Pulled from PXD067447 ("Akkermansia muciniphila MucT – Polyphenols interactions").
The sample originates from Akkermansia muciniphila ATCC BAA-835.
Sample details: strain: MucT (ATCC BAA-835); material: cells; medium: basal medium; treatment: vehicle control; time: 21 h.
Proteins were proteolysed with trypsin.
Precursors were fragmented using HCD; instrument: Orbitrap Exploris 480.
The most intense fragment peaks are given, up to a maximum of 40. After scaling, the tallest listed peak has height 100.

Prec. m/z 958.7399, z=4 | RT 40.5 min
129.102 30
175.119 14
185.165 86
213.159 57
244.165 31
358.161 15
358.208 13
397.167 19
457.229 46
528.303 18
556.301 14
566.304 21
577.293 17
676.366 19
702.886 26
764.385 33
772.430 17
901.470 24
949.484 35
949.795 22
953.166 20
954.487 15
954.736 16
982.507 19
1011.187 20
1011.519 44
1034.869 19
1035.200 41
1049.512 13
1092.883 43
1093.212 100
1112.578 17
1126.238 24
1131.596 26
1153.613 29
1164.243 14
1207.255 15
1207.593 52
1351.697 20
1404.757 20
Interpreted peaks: 129.10 [y1-H2O]; 185.17 [a2]; 213.16 [b2]; 244.17 [y2]; 358.16 [internal-LED]; 358.21 [y3]; 457.23 [b4]; 528.30 [a5]; 556.30 [b5]; 702.89 [y13 2+]; 772.43 [y7]; 901.47 [y8]; 954.49 [parent-NH3 4+]; 954.74 [parent-NH3 4+ isotope]; 982.51 [y18-NH3 2+]; 1011.19 [y27 3+]; 1011.52 [y27 3+ isotope]; 1034.87 [y28 3+]; 1035.20 [y28 3+ isotope]; 1092.88 [y29 3+]; 1093.21 [y29 3+ isotope]; 1164.24 [y31 3+]; 1207.26 [y32 3+]; 1207.59 [y32 3+ isotope]; 1404.76 [y13]
Peptide call: VLEDVC[Propionamide]ASVAEYMKNQEFAKTPGVHLEGPFINPK (very weak)